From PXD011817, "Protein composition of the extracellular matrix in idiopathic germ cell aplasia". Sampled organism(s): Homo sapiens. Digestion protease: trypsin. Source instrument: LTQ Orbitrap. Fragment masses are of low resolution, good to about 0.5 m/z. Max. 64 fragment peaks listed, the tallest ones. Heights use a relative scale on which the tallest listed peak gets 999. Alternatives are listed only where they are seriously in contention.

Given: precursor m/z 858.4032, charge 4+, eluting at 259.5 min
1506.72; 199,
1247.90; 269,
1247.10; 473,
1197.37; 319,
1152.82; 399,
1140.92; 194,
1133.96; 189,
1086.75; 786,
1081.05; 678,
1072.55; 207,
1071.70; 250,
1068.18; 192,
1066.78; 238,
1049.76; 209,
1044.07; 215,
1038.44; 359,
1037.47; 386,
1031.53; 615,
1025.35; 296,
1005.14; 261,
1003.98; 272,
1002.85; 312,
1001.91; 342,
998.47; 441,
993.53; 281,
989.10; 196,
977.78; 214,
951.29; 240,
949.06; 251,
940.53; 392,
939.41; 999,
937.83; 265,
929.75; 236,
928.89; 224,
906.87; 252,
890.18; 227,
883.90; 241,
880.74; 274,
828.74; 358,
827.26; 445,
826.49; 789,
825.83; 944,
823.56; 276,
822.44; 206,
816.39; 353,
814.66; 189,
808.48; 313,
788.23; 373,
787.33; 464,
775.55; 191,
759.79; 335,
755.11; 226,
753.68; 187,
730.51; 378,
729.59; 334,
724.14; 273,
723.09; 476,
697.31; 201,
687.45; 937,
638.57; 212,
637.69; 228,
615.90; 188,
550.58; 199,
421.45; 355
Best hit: FHYDRNPGTDAVAQTSLEEFNVLEM[Oxidation]EVM[Oxidation]R - 99%
Modifications: oxidation on M25 and oxidation on M28; Monoisotopic mass: 3429.5606 Da; Mass error: +6.7 ppm; Explained intensity: 32%; Backbone bonds with an ion: 15 of 28; Protein match: Fetal and adult testis-expressed transcript protein (FATE1, Q969F0); Protein positions: 110-138; Order not shown by the fragments: F1-H2, Y3-V12, T15-L17, M28-R29
Annotation:
1506.72; 199 n/a,
1247.90; 269 n/a,
1247.10; 473 n/a,
1197.37; 319 b21++,
1152.82; 399 y9,
1140.92; 194 n/a,
1133.96; 189 n/a,
1086.75; 786 n/a,
1081.05; 678 n/a,
1072.55; 207 n/a,
1071.70; 250 n/a,
1068.18; 192 n/a,
1066.78; 238 b19++,
1049.76; 209 y27+++,
1044.07; 215 n/a,
1038.44; 359 n/a,
1037.47; 386 b27+++,
1031.53; 615 n/a,
1025.35; 296 n/a,
1005.14; 261 n/a,
1003.98; 272 n/a,
1002.85; 312 n/a,
1001.91; 342 b18++,
998.47; 441 n/a,
993.53; 281 n/a,
989.10; 196 n/a,
977.78; 214 n/a,
951.29; 240 n/a,
949.06; 251 n/a,
940.53; 392 y7 iso1,
939.41; 999 y7,
937.83; 265 b17++,
929.75; 236 n/a,
928.89; 224 n/a,
906.87; 252 n/a,
890.18; 227 n/a,
883.90; 241 n/a,
880.74; 274 n/a,
828.74; 358 n/a,
827.26; 445 n/a,
826.49; 789 y6,
825.83; 944 n/a,
823.56; 276 n/a,
822.44; 206 n/a,
816.39; 353 n/a,
814.66; 189 n/a,
808.48; 313 n/a,
788.23; 373 n/a,
787.33; 464 b14++,
775.55; 191 n/a,
759.79; 335 n/a,
755.11; 226 n/a,
753.68; 187 n/a,
730.51; 378 n/a,
729.59; 334 n/a,
724.14; 273 n/a,
723.09; 476 b13++,
697.31; 201 y5,
687.45; 937 b12++,
638.57; 212 n/a,
637.69; 228 n/a,
615.90; 188 n/a,
550.58; 199 y4,
421.45; 355 y3